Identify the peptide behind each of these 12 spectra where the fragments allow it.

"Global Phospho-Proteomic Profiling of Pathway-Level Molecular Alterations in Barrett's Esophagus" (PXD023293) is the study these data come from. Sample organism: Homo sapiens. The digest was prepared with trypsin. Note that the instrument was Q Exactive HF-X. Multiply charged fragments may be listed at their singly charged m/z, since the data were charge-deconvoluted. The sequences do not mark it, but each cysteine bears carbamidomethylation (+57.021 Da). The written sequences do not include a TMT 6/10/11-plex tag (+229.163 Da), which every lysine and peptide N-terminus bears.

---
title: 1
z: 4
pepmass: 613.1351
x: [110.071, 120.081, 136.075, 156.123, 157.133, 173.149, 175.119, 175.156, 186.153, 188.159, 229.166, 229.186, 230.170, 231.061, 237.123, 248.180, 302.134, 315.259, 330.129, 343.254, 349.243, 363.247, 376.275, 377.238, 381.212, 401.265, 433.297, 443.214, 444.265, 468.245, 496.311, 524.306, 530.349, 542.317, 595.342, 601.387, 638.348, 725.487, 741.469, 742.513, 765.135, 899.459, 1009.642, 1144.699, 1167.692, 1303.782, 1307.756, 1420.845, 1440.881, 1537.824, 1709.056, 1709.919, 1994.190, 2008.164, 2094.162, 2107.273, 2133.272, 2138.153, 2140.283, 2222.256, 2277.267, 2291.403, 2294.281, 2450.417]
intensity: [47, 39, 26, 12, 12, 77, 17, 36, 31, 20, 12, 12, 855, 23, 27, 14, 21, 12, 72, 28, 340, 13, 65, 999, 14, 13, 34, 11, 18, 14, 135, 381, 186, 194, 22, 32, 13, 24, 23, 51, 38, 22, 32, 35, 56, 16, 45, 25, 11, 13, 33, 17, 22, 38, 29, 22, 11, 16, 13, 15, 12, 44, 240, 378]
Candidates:
* IIGIDLNKDKFEK, probable, 90%
Theoretical neutral mass: 2448.5127 Da
Precursor error: -0.6 ppm
Intensity explained: 22%
Measured neutral mass: 2448.511 Da
Fragment ions:
376.275,y1
1009.642,y4
1709.056,y8
1994.190,y11
2107.273,y12
343.254,b1
741.469,b5
1440.881,b9
315.259,a1
120.081,imm F
230.170,intact tag

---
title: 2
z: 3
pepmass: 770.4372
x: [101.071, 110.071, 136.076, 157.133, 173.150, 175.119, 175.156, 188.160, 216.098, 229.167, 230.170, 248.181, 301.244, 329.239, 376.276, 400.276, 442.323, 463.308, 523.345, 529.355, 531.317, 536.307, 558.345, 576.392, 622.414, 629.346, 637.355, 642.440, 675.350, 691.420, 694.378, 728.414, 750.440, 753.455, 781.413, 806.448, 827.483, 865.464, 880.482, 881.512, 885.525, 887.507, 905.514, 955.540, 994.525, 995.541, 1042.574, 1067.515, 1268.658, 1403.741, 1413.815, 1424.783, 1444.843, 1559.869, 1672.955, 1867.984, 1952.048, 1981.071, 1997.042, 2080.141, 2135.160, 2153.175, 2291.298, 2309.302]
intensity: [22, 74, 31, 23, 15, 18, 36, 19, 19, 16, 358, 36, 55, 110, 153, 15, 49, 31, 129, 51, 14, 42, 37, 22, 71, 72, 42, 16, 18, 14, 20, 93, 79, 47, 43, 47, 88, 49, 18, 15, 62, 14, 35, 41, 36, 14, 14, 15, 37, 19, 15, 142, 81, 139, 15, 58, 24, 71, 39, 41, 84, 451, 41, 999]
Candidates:
* VLSLQDKSDDLTCK, secure, 99%
Theoretical neutral mass: 2308.2917 Da
Precursor error: -0.8 ppm
Intensity explained: 57%
Measured neutral mass: 2308.290 Da
Fragment ions:
376.276,y1
536.307,y2
637.355,y3
750.440,y4
865.464,y5
1424.783,y8
1867.984,y12
1981.071,y13
329.239,b1
442.323,b2
529.355,b3
642.440,b4
885.525,b6
1444.843,b9
1559.869,b10
1672.955,b11
887.507,b12++
301.244,a1
2309.302,parent
675.350,internal-DKSD
101.071,imm Q
230.170,intact tag

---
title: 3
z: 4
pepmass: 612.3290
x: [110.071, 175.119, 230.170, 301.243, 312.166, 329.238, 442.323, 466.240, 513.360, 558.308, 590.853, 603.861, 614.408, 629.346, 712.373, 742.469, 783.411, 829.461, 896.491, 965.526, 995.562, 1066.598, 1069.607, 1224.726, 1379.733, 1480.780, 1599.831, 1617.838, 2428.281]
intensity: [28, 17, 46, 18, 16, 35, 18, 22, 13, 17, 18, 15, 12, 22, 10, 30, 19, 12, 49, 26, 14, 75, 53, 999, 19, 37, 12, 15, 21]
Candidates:
* AQEALSHTEQSKSELSSR, probable, 90%
Theoretical neutral mass: 2445.2865 Da
Precursor error: +0.2 ppm
Intensity explained: 13%
Measured neutral mass: 2445.287 Da
Fragment ions:
175.119,y1
1379.733,y10
1480.780,y11
1617.838,y12
558.308,b3
629.346,b4
829.461,b6
1599.831,y12-H2O
110.071,imm H
230.170,intact tag

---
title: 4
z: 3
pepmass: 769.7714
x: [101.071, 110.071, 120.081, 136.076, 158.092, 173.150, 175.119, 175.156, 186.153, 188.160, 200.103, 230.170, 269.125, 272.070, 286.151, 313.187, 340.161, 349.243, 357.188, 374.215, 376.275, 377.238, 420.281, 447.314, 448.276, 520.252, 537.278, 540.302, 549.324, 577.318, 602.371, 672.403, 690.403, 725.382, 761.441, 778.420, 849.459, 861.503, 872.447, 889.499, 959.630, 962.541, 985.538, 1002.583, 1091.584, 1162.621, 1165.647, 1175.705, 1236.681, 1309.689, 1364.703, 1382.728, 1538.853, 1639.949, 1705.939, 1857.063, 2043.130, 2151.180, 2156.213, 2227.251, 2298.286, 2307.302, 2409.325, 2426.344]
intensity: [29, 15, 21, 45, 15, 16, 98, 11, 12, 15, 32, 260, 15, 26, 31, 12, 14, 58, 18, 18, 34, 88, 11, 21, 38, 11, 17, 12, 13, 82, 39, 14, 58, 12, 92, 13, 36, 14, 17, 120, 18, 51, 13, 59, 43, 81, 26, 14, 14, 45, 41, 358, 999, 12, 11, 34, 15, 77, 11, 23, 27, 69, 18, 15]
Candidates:
* FYQGFLFSEKPEK, probable, 90%
Theoretical neutral mass: 2306.2919 Da
Precursor error: +0.2 ppm
Intensity explained: 21%
Measured neutral mass: 2306.292 Da
Fragment ions:
376.275,y1
602.371,y3
959.630,y4
1175.705,y6
1639.949,y10
377.238,b1
540.302,b2
725.382,b4
872.447,b5
985.538,b6
1705.939,b10
349.243,a1
2307.302,parent
101.071,imm Q
120.081,imm F
136.076,imm Y
230.170,intact tag

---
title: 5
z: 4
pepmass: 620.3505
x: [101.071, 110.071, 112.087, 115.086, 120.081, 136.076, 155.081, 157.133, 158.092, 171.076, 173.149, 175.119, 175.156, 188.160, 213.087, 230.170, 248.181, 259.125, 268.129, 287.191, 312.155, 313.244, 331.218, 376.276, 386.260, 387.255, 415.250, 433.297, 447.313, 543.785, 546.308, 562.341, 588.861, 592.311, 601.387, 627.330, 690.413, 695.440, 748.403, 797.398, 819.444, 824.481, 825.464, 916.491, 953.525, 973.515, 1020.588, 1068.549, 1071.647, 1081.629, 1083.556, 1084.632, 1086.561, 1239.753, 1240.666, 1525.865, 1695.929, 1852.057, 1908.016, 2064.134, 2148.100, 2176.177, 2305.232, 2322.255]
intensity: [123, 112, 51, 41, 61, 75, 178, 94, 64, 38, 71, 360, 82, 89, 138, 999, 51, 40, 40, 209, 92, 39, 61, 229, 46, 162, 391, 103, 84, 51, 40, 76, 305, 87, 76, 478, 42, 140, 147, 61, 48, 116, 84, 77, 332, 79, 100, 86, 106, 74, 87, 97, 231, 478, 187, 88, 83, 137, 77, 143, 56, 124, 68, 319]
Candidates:
* GQPDVVVKEDEEYKR, secure, 99%
Theoretical neutral mass: 2477.3734 Da
Precursor error: -0.2 ppm
Intensity explained: 47%
Measured neutral mass: 2477.373 Da
Fragment ions:
175.119,y1
695.440,y3
824.481,y4
953.525,y5
1068.549,y6
1852.057,y11
2064.134,y13
287.191,b1
415.250,b2
627.330,b4
825.464,b6
1525.865,b10
158.092,y1-NH3
819.444,b11-NH3++
387.255,a2
312.155,internal-PDV
101.071,imm Q
112.087,imm R-NH3
136.076,imm Y
230.170,intact tag

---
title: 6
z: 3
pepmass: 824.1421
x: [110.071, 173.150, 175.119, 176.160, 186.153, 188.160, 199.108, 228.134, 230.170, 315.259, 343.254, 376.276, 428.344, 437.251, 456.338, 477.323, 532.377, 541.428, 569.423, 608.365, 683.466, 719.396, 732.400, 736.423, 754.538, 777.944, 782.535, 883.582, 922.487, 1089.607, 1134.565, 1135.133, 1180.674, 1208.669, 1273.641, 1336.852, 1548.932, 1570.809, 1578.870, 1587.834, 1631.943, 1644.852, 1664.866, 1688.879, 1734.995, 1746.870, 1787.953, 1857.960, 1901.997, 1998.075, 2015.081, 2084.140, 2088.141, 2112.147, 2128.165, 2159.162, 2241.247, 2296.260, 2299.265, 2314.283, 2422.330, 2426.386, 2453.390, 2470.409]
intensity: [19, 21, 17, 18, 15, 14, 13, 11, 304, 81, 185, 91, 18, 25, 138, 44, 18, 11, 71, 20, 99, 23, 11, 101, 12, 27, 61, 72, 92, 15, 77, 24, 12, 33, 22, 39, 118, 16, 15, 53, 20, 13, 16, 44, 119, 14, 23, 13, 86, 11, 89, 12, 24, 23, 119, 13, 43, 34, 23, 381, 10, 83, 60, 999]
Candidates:
* LLLNVTPTVRPDADQMTK, secure, 99%
Theoretical neutral mass: 2469.4031 Da
Precursor error: +0.6 ppm
Intensity explained: 75%
Measured neutral mass: 2469.404 Da
Fragment ions:
376.276,y1
477.323,y2
608.365,y3
736.423,y4
922.487,y6
1134.565,y8
1587.834,y12
1688.879,y13
1787.953,y14
1901.997,y15
2015.081,y16
2128.165,y17
343.254,b1
456.338,b2
569.423,b3
683.466,b4
782.535,b5
883.582,b6
1336.852,b10
1548.932,b12
1734.995,b14
719.396,y4-NH3
1273.641,y9-NH3
1570.809,y12-NH3
315.259,a1
428.344,a2
541.428,a3
754.538,a5
2470.409,parent
199.108,internal-TP
228.134,internal-LN
230.170,intact tag

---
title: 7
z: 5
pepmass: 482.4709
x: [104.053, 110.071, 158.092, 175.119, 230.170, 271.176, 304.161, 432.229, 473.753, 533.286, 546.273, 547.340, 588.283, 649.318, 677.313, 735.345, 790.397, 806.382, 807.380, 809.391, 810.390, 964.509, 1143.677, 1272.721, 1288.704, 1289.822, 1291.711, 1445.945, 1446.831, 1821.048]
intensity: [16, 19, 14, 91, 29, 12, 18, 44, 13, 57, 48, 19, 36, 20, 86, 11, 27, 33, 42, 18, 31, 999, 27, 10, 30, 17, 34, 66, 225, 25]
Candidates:
* ENDPVRGPDGKTHGNK, uncertain, 60%
Measured neutral mass: 2407.318 Da
Fragment ions:
547.340,y3
1821.048,y13
588.283,b3
110.071,imm H
230.170,intact tag

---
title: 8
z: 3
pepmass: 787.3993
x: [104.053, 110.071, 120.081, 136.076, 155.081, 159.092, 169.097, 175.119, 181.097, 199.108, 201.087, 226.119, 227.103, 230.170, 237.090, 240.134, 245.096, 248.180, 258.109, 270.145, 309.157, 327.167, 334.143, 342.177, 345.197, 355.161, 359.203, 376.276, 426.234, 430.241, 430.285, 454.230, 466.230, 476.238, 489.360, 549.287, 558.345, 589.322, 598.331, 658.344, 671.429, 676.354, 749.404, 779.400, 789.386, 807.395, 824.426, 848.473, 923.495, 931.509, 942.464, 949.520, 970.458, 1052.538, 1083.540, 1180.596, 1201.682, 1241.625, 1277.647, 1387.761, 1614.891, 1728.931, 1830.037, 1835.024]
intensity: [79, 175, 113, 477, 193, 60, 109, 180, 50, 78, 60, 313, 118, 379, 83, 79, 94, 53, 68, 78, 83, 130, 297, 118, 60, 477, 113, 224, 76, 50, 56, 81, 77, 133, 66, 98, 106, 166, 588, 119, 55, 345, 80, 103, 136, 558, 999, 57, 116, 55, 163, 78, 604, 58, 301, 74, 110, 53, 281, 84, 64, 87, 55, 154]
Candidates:
* DMISMYLPGAEVPEPAAPSR, secure, 99%
Theoretical neutral mass: 2359.1755 Da
Precursor error: +0.2 ppm
Intensity explained: 75%
Measured neutral mass: 2359.176 Da
Fragment ions:
175.119,y1
359.203,y3
430.241,y4
598.331,y6
824.426,y8
923.495,y9
1052.538,y10
1277.647,y13
345.197,b1
476.238,b2
589.322,b3
676.354,b4
807.395,b5
970.458,b6
1083.540,b7
1180.596,b8
342.177,y3-NH3
658.344,b4-H2O
789.386,b5-H2O
779.400,a5
942.464,a6
155.081,internal-PG
169.097,internal-PA
199.108,internal-PE-CO
201.087,internal-AE
226.119,internal-PGA
227.103,internal-PE
240.134,internal-PAA
258.109,internal-GAE
327.167,internal-AAPS
355.161,internal-PGAE
454.230,internal-PGAEV
466.230,internal-PEPAA
104.053,imm M
136.076,imm Y
230.170,intact tag

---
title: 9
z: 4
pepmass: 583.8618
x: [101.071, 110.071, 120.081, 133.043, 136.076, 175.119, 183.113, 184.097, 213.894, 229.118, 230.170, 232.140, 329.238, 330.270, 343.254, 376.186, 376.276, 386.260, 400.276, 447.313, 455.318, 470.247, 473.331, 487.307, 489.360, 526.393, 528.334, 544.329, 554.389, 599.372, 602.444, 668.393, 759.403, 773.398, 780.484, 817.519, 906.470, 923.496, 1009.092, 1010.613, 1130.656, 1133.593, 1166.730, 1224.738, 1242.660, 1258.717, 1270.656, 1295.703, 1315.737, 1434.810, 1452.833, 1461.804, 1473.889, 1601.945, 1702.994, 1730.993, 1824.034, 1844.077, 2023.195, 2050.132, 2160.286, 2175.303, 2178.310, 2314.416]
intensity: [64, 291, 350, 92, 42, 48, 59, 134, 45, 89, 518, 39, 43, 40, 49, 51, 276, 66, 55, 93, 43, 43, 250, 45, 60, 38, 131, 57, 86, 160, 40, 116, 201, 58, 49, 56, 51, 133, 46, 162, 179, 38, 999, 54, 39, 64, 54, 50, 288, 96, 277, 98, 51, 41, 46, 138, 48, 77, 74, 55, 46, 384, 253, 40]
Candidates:
* KEAAEKEQELLK, probable, 90%
Theoretical neutral mass: 2331.4185 Da
Precursor error: -0.2 ppm
Intensity explained: 17%
Measured neutral mass: 2331.418 Da
Fragment ions:
376.276,y1
489.360,y2
602.444,y3
1473.889,b7
1601.945,b8
1730.993,b9
1844.077,b10
1702.994,a9
101.071,imm Q
230.170,intact tag

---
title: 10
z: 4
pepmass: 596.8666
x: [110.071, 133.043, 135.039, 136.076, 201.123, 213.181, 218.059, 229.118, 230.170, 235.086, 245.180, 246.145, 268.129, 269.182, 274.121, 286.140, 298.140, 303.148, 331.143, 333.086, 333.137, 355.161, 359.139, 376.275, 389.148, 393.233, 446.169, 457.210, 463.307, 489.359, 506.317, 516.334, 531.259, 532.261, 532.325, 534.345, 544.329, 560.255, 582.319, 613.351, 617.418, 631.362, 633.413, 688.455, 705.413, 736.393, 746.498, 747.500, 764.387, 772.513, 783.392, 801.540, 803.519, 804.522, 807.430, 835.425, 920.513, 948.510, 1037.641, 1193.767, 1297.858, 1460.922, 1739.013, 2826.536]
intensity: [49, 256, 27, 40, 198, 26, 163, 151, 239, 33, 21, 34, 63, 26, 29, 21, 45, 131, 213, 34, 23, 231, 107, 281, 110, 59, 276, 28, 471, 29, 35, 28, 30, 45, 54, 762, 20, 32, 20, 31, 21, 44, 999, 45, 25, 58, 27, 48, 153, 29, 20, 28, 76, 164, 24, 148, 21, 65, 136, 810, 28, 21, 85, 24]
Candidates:
* NSLSPVQATQKPLVSK, probable, 90%
Theoretical neutral mass: 2383.4407 Da
Precursor error: -1.4 ppm
Intensity explained: 15%
Measured neutral mass: 2383.437 Da
Fragment ions:
376.275,y1
463.307,y2
772.513,y5
544.329,b3
631.362,b4
613.351,b4-H2O
516.334,a3
230.170,intact tag

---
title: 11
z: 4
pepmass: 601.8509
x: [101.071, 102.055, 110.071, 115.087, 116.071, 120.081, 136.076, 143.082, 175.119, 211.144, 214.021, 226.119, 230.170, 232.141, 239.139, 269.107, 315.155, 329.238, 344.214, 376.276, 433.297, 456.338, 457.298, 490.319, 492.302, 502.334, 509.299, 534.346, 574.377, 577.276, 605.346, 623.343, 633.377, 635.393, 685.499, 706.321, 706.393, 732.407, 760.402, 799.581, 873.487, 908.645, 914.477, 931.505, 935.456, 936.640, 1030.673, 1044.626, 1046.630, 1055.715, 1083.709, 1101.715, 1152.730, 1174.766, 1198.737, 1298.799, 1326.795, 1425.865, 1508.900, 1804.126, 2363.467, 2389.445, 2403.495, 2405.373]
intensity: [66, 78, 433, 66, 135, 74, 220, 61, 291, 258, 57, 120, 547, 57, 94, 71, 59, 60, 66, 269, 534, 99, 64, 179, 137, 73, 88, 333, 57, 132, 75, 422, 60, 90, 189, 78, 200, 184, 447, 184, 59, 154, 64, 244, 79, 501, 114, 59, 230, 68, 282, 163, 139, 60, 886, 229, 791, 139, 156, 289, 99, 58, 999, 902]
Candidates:
* KVLHFDQVTENTTGK, probable, 95%
Theoretical neutral mass: 2403.3730 Da
Precursor error: +0.6 ppm
Intensity explained: 45%
Measured neutral mass: 2403.374 Da
Fragment ions:
376.276,y1
433.297,y2
534.346,y3
635.393,y4
799.581,b3
936.640,b4
1083.709,b5
1198.737,b6
1326.795,b7
1425.865,b8
732.407,y5-NH3
1508.900,b9-H2O
908.645,a4
1055.715,a5
1298.799,a7
101.071,imm Q
102.055,imm E
110.071,imm H
120.081,imm F
230.170,intact tag

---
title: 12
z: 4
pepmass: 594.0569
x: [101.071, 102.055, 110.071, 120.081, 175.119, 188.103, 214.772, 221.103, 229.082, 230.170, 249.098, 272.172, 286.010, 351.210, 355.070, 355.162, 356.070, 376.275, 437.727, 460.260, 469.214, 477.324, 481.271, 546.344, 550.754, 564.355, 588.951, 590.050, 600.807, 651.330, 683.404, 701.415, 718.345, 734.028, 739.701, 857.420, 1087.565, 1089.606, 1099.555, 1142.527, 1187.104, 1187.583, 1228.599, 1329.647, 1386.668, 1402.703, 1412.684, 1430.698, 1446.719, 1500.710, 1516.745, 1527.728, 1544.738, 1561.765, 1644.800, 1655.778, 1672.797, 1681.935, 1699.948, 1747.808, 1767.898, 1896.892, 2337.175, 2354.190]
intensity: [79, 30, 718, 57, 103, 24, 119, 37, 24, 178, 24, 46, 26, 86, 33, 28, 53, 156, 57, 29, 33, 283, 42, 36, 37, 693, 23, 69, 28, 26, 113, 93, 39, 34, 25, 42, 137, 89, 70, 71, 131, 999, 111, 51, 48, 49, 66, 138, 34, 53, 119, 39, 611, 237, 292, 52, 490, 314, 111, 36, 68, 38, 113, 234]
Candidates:
* TEEERPQETTNQHSTK, secure, 99%
Theoretical neutral mass: 2372.1974 Da
Precursor error: +0.5 ppm
Intensity explained: 59%
Measured neutral mass: 2372.198 Da
Fragment ions:
376.275,y1
477.324,y2
564.355,y3
701.415,y4
351.210,y4++
1402.703,y10
460.260,b2
718.345,b4
437.727,b5++
1099.555,b7
1228.599,b8
1329.647,b9
1430.698,b10
1544.738,b11
1672.797,b12
1896.892,b14
546.344,y3-H2O
683.404,y4-H2O
857.420,b5-NH3
1412.684,b10-H2O
1655.778,b12-NH3
1516.745,a11
1644.800,a12
1187.104,parent++
355.162,internal-PQE
101.071,imm Q
102.055,imm E
110.071,imm H
230.170,intact tag